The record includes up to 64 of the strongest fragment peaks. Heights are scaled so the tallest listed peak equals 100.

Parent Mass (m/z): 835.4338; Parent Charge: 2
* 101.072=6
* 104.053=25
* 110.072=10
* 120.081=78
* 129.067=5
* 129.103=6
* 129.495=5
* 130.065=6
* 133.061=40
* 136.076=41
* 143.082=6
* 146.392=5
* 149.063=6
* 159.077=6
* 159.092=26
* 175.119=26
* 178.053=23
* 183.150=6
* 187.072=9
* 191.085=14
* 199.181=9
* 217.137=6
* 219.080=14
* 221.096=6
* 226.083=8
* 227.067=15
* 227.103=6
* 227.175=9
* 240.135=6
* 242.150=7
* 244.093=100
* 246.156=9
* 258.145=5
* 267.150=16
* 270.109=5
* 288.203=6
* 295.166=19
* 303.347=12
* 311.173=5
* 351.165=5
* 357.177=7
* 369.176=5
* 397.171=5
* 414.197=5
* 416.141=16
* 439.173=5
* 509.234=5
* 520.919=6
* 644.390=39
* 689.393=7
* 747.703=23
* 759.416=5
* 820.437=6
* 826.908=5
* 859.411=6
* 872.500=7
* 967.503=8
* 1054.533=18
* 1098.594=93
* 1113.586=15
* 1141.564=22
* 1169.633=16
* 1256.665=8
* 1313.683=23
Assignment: DQLGSAPELDWLVAR
Estimated probability: 0.99
Modified residues: none
Formula: C74H116N20O24
Monoisotopic mass: 1668.8471 Da
Error: +3.5 ppm
Backbone bonds with an ion: 10 of 14
Assignments:
* 101.072=6 <immonium Q>
* 104.053=25 <?>
* 110.072=10 <?>
* 120.081=78 <?>
* 129.067=5 <?>
* 129.103=6 <?>
* 129.495=5 <?>
* 130.065=6 <?>
* 133.061=40 <?>
* 136.076=41 <?>
* 143.082=6 <?>
* 146.392=5 <?>
* 149.063=6 <?>
* 159.077=6 <int. SA>
* 159.092=26 <immonium W>
* 175.119=26 <y1>
* 178.053=23 <?>
* 183.150=6 <?>
* 187.072=9 <?>
* 191.085=14 <?>
* 199.181=9 <?>
* 217.137=6 <?>
* 219.080=14 <?>
* 221.096=6 <?>
* 226.083=8 <b2-H2O>
* 227.067=15 <b2-NH3>
* 227.103=6 <int. PE>
* 227.175=9 <?>
* 240.135=6 <int. LGS-H2O>
* 242.150=7 <int. QL>
* 244.093=100 <b2>
* 246.156=9 <y2>
* 258.145=5 <int. LGS>
* 267.150=16 <?>
* 270.109=5 <?>
* 288.203=6 <?>
* 295.166=19 <?>
* 303.347=12 <?>
* 311.173=5 <?>
* 351.165=5 <?>
* 357.177=7 <b3>
* 369.176=5 <?>
* 397.171=5 <b4-NH3>
* 414.197=5 <b4>
* 416.141=16 <?>
* 439.173=5 <?>
* 509.234=5 <?>
* 520.919=6 <?>
* 644.390=39 <y5>
* 689.393=7 <?>
* 747.703=23 <?>
* 759.416=5 <y6>
* 820.437=6 <?>
* 826.908=5 <?>
* 859.411=6 <?>
* 872.500=7 <y7>
* 967.503=8 <?>
* 1054.533=18 <?>
* 1098.594=93 <y9>
* 1113.586=15 <?>
* 1141.564=22 <?>
* 1169.633=16 <y10>
* 1256.665=8 <y11>
* 1313.683=23 <y12>

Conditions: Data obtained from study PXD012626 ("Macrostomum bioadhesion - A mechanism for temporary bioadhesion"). Derived from Macrostomum lignano. Recorded for this sample: strain: DV1; material: tail tissue; extract: deglycosylated. The digesting enzyme was trypsin. Instrument used: Q Exactive. Fragmentation used: HCD.